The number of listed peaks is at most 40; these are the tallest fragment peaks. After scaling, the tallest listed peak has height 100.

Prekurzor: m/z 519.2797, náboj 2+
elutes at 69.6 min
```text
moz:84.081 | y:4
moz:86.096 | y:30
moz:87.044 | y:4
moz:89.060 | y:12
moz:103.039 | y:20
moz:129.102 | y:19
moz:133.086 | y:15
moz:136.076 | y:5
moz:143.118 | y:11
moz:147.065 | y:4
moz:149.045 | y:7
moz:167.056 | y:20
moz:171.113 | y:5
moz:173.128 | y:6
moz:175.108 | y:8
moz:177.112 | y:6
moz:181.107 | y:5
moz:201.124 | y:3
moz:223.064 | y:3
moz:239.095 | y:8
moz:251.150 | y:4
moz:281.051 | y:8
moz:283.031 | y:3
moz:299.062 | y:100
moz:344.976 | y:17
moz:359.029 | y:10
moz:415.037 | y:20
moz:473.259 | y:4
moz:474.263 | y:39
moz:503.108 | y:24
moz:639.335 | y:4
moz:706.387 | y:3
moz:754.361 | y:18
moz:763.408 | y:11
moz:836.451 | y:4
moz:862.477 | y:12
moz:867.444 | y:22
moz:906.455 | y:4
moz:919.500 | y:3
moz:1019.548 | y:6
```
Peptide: GLIDDYKTL, 99%
PTMs: none; Theoretical neutral mass: 1036.5441 Da; Error: +0.7 ppm; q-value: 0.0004; From protein: Zinc finger CCCH domain-containing protein 3 (ZC3H3, Q8IXZ2); Protein positions: 16-24; Taxon: Homo sapiens; Observed mass: 1036.545 Da; Order not shown by the fragments: G1-L2, D5-T8
What each peak is: 639.335: y5; 754.361: y6; 867.444: y7; 171.113: b2; 906.455: b8; 143.118: a2; 84.081: K-NH3 immonium; 86.096: L/I immonium; 136.076: Y immonium

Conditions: Taxonomy: Homo sapiens. Sample conditions: run type: fraction series; strain: SK-N-MC expressing HLA-A*02:01; material: cells; health: Ewing sarcoma; treatment: untreated; extract: HLA class I peptides (bb7.2 immunoprecipitation); fraction: 2. A protease was not used on the sample before the peptides were measured. For these measurements the instrument was Orbitrap Fusion.